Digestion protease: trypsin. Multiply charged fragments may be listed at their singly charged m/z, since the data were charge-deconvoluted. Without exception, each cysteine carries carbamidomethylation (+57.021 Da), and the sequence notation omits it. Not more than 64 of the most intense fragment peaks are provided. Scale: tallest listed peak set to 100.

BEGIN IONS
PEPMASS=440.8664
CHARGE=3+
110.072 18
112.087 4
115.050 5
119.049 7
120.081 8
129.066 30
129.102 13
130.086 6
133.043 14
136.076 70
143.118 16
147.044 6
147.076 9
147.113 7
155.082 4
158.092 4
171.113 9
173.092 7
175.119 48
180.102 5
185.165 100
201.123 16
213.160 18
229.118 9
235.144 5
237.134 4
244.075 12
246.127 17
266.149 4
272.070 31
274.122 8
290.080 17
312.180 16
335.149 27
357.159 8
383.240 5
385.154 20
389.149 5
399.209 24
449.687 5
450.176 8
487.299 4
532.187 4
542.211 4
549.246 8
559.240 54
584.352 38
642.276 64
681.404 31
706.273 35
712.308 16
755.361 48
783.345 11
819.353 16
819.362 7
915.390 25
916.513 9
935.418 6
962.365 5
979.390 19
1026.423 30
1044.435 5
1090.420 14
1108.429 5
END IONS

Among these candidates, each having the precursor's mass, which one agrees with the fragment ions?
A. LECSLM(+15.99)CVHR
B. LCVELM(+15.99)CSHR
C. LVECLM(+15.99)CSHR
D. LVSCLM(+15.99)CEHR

C fits best.

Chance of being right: 0.99
Ions assigned:
175.119 y1
312.180 y2
399.209 y3
559.240 y4
706.273 y5
819.362 y6
979.390 y7
1108.429 y8
213.160 b2
158.092 y1-NH3
542.211 y4-NH3
642.276 y5-CH4SO
755.361 y6-CH4SO
915.390 y7-CH4SO
962.365 y7-NH3
1044.435 y8-CH4SO
1090.420 y8-H2O
185.165 a2
389.149 int. VEC
110.072 Imm-H
112.087 Imm-R-NH3
133.043 Imm-C(cam)